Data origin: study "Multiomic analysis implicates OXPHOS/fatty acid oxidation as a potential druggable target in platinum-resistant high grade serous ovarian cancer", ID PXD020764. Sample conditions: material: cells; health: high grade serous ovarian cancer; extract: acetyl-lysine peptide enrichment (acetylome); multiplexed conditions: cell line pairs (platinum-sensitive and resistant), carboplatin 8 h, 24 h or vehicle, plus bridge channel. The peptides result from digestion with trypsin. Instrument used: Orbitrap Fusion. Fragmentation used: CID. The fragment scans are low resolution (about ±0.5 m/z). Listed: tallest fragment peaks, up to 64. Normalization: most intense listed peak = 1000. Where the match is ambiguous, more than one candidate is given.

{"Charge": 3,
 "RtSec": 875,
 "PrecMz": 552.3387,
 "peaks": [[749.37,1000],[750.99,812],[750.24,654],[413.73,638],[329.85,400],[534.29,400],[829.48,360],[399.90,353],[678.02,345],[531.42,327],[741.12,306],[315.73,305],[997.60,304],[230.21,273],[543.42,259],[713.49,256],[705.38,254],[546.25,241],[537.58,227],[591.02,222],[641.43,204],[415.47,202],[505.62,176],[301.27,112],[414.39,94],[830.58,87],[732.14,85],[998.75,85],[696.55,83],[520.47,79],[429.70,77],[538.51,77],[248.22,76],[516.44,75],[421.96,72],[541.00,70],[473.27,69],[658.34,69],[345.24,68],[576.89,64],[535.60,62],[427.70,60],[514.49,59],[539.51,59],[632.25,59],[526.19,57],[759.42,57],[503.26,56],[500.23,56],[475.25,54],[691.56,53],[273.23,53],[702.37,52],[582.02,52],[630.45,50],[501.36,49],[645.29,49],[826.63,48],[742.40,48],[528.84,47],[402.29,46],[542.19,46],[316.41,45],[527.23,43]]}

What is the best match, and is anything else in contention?
[TMT6plex]-AK[TMT6plex]PAPSK[Acetyl]TQAR 99%

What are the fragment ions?
b4++ 413.73, b2++ 329.85, y7 829.48, y10++ 678.02, b10++ 741.12, y9 997.60, b9++ 705.38, b7++ 591.02, b8++ or b2-NH3 641.43, y7++ 415.47, b6++ 505.62, b1 301.27, y7 13C 830.58, b10-H2O++ 732.14, y9 13C 998.75, b9-H2O++ 696.55, y4 475.25, a1 273.23, a2 630.45, y5 645.29, b4 826.63

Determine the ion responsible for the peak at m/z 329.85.
The annotation at m/z 329.85 is b2++, which stands for the first 2 residues (AK), charge 2+.

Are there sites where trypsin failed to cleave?
None.

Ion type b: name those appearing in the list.
b1, b2, b4, b6, b7, b9 and b10.